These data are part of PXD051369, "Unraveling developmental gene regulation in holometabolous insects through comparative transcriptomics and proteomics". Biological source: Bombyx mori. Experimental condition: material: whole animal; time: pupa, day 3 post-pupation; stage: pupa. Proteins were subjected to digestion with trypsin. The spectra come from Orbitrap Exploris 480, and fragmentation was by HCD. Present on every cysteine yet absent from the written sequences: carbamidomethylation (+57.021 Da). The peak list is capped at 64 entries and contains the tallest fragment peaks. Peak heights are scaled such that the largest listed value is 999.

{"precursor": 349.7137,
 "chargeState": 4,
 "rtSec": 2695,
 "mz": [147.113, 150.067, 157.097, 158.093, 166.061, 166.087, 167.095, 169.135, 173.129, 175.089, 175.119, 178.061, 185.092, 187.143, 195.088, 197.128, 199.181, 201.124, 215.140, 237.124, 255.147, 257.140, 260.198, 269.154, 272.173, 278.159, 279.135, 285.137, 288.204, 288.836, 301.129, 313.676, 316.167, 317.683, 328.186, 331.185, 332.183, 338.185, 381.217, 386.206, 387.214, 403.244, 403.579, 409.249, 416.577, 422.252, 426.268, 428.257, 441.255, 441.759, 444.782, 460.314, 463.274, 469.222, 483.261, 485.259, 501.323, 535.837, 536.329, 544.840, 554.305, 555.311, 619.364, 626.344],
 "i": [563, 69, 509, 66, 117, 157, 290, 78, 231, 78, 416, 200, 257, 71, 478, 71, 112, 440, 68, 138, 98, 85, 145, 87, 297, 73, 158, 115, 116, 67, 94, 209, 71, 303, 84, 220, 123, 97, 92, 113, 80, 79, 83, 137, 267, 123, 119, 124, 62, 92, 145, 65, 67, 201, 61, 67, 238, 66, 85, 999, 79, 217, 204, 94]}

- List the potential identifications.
  IGHSLLRPHLPR, 99%

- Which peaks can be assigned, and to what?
  158.093 y1-17 | 175.119 y1 | 255.147 y2-17 | 272.173 y2 | 338.185 internal HSL | 409.249 y10^3+ | 428.257 y11^3+ | 444.782 y7^2+ | 501.323 y8^2+ | 535.837 y9-18^2+ | 536.329 y9-17^2+ | 544.840 y9^2+ | 619.364 y5

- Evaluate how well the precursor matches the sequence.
  Since the calculated m/z is 349.7137, the error works out to -0.1 ppm.

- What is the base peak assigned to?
  The peak at m/z 544.840 comes from y9^2+, that is, the last 9 residues (SLLRPHLPR), charge 2+.

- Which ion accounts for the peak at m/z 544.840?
  You are looking at y9^2+ at m/z 544.840, which corresponds to the last 9 residues (SLLRPHLPR), charge 2+.

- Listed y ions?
  y1, y2, y5, y7, y8, y9, y10 and y11.